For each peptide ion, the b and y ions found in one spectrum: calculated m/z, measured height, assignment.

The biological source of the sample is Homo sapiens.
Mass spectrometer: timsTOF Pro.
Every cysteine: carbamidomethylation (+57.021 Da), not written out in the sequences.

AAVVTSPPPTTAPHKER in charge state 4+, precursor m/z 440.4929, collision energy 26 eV
242.15 100 b3
285.16 79 y4^2
304.16 52 y2
333.69 56 y5^2
432.26 49 y3
518.78 48 y9^2
529.30 35 b6
567.31 50 y10^2
569.32 52 y4
615.83 56 y11^2
666.37 51 y5
737.41 25 y6
838.45 61 y7
939.50 26 y8
1036.55 84 y9
1133.61 8 y10

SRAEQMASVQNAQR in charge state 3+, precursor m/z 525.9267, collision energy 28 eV
244.14 11 b2
286.64 20 b5^2
303.18 14 y2
374.21 14 y3
387.68 23 b7^2
431.20 31 b8^2
444.22 11 b4
488.26 31 y4
572.28 39 b5
616.32 100 y5
703.32 18 b6
715.38 15 y6
774.36 13 b7
802.42 15 y7
861.39 19 b8
873.45 10 y8
960.46 17 b9
1088.52 9 b10

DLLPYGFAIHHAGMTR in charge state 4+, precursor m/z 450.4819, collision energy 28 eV
276.17 32 y2
336.67 35 y6^2
405.20 4 y7^2
439.26 34 b4
461.74 55 y8^2
464.23 31 y4
535.27 100 y5
599.30 30 y11^2
659.34 16 b6
672.32 19 y6
680.83 65 y12^2
809.38 25 y7
922.47 13 y8
1197.59 4 y11